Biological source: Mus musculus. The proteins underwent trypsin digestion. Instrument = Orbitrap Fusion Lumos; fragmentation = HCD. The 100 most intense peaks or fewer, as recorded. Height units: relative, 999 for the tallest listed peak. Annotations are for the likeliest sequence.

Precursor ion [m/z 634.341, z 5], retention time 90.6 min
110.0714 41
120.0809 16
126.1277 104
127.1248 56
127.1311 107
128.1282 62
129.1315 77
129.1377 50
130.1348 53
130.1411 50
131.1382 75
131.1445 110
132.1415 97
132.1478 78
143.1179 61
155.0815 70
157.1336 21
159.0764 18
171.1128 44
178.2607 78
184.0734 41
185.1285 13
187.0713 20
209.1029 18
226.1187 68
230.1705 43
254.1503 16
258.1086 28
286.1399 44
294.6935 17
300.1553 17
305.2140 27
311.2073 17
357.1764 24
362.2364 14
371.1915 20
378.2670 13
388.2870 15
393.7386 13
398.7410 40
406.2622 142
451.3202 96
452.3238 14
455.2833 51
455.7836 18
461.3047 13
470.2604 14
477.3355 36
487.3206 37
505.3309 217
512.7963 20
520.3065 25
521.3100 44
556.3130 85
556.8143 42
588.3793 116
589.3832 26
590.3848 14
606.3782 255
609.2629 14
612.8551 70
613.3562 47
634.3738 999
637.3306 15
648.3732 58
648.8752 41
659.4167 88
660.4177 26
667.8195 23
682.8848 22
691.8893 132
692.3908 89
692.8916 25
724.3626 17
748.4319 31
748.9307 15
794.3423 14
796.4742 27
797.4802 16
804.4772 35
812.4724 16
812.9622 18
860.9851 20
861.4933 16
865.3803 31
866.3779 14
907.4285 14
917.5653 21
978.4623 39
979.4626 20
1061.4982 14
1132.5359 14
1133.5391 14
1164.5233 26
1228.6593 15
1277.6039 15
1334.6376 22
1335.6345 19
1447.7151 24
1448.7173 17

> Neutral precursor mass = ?
Mass (neutral) 3166.669 Da, computed as (m/z − 1.00728) × 5.

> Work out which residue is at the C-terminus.
K (lysine).

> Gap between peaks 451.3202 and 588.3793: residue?
They sit 137.0591 apart, and that matches histidine (H) (residue mass 137.0589).

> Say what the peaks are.
- 451.32: y1
- 588.38: y2
- 294.69: y2(2+)
- 659.42: y3
- 796.47: y4
- 398.74: y4(2+)
- 455.28: y5(2+)
- 512.80: y6(2+)
- 556.31: y7(2+)
- 612.86: y8(2+)
- 648.37: y9(2+)
- 691.89: y10(2+)
- 748.43: y11(2+)
- 860.99: y14(2+)
- 171.11: b2
- 286.14: b3
- 357.18: b4
- 470.26: b5
- 1334.64: b14
- 667.82: b14(2+)
- 1447.72: b15
- 724.36: b15(2+)
- 682.88: y10-H2O(2+)
- 637.33: b7-H2O
- 143.12: a2
- 226.12: PGA internal
- 258.11: ADA internal
- 300.16: DAL internal
- 371.19: ADAL internal
- 110.07: imm. H
- 305.21: whole tag
- 126.13: tag reporter
- 127.12: tag reporter
- 127.13: tag reporter
- 128.13: tag reporter
- 129.13: tag reporter
- 129.14: tag reporter
- 130.13: tag reporter
- 130.14: tag reporter
- 131.14: tag reporter
- 131.14: tag reporter
- 132.14: tag reporter
- 132.15: tag reporter
- 452.32: y1 isotope
- 455.78: y5(2+) isotope
- 556.81: y7(2+) isotope
- 589.38: y2 isotope
- 590.38: y2 2nd isotope
- 613.36: y8(2+) isotope
- 648.88: y9(2+) isotope
- 660.42: y3 isotope
- 692.39: y10(2+) isotope
- 692.89: y10(2+) 2nd isotope
- 748.93: y11(2+) isotope
- 797.48: y4 isotope
- 861.49: y14(2+) isotope
- 1335.63: b14 isotope
- 1448.72: b15 isotope

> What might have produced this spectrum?
VADALANAAGHLDDLPGALSALSDLHAHK[+304.2071], probability 99%

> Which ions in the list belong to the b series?
b2, b3, b4, b5, b14 and b15.

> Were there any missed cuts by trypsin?
Missed cleavages: none.

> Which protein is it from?
Alpha globin 1 (Hba-a1, Q91VB8), residues 63 to 91; the same sequence is also encoded elsewhere (other genes: 5).

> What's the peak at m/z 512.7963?
The ion y6(2+) accounts for m/z 512.7963: the last 6 residues (DLHAHK), charge 2+.